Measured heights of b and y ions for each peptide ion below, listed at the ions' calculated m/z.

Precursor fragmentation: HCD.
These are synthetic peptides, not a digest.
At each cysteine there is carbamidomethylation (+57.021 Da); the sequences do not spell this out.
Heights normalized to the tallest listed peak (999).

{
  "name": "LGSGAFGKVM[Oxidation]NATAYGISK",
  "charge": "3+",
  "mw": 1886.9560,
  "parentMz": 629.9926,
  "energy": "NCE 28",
  "peak_list": [[147.113, 160, "y1"], [171.113, 373, "b2"], [234.145, 206, "y2"], [258.145, 141, "b3"], [315.166, 32, "b4"], [386.203, 118, "b5"], [404.250, 95, "y4"], [533.272, 39, "b6"], [539.771, 34, "b11 2+"], [575.290, 85, "b12 2+"], [590.293, 40, "b7"], [625.814, 58, "b13 2+"], [638.351, 158, "y6"], [649.842, 85, "y12 2+"], [678.353, 613, "y13 2+"], [739.398, 390, "y7"], [751.887, 999, "y14 2+"], [771.375, 47, "b16 2+"], [787.406, 296, "y15 2+"], [810.436, 103, "y8"], [815.917, 460, "y16 2+"], [827.917, 102, "b17 2+"], [859.433, 595, "y17 2+"], [871.433, 61, "b18 2+"], [887.943, 809, "y18 2+"], [924.479, 100, "y9"], [1149.572, 44, "b12"], [1170.582, 55, "y11"]]
}

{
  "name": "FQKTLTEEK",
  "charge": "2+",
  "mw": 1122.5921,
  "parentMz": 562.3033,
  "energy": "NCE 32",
  "peak_list": [[147.113, 149, "y1"], [276.134, 460, "b2"], [404.229, 33, "b3"], [405.198, 45, "y3"], [424.740, 113, "y7 2+"], [488.769, 91, "y8 2+"], [505.277, 49, "b4"], [506.246, 151, "y4"], [618.361, 26, "b5"], [619.330, 139, "y5"], [719.409, 18, "b6"], [720.377, 576, "y6"], [848.472, 999, "y7"], [976.531, 47, "y8"]]
}

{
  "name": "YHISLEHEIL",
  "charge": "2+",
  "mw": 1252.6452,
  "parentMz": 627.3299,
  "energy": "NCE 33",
  "peak_list": [[132.102, 43, "y1"], [245.186, 52, "y2"], [301.130, 999, "b2"], [374.229, 6, "y3"], [414.214, 234, "b3"], [440.719, 430, "b7 2+"], [501.246, 32, "b4"], [505.241, 438, "b8 2+"], [511.287, 95, "y4"], [545.798, 50, "y9 2+"], [561.783, 33, "b9 2+"], [614.330, 24, "b5"], [640.330, 11, "y5"], [743.372, 194, "b6"], [753.414, 9, "y6"], [840.446, 37, "y7"], [880.431, 47, "b7"], [953.530, 68, "y8"], [1009.474, 38, "b8"]]
}

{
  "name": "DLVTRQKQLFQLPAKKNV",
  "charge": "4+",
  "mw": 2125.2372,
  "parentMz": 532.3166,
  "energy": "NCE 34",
  "peak_list": [[118.086, 73, "y1"], [229.118, 895, "b2"], [232.129, 135, "y2"], [257.169, 7, "y7 3+"], [280.182, 5, "y5 2+"], [328.187, 137, "b3"], [328.708, 590, "y6 2+"], [360.224, 247, "y3"], [385.250, 55, "y7 2+"], [421.248, 12, "b7 2+"], [429.234, 33, "b4"], [449.279, 43, "y8 2+"], [453.258, 16, "b11 3+"], [471.957, 8, "y12 3+"], [485.277, 168, "b8 2+"], [488.319, 177, "y4"], [522.814, 82, "y9 2+"], [541.819, 106, "b9 2+"], [559.356, 138, "y5"], [566.677, 27, "y14 3+"], [579.356, 101, "y10 2+"], [585.336, 107, "b5"], [600.360, 423, "y15 3+"], [615.354, 151, "b10 2+"], [632.379, 37, "b16 3+"], [633.383, 512, "y16 3+"], [643.385, 39, "y11 2+"], [656.409, 999, "y6"], [670.393, 65, "b17 3+"], [671.077, 48, "y17 3+"], [679.383, 117, "b11 2+"], [713.394, 75, "b6"], [735.925, 31, "b12 2+"], [769.493, 108, "y7"], [841.489, 66, "b7"], [884.017, 9, "b15 2+"], [897.552, 28, "y8"], [969.548, 15, "b8"], [1044.620, 27, "y9"], [1082.632, 14, "b9"], [1157.704, 9, "y10"]]
}

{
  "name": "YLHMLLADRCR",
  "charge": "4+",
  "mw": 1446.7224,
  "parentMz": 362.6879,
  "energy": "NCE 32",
  "peak_list": [[175.119, 312, "y1"], [246.129, 401, "y3 2+"], [335.150, 95, "y2"], [339.161, 319, "y5 2+"], [391.199, 495, "y9 3+"], [395.703, 485, "y6 2+"], [414.214, 247, "b3"], [452.245, 652, "y7 2+"], [517.765, 999, "y8 2+"], [586.295, 149, "y9 2+"]]
}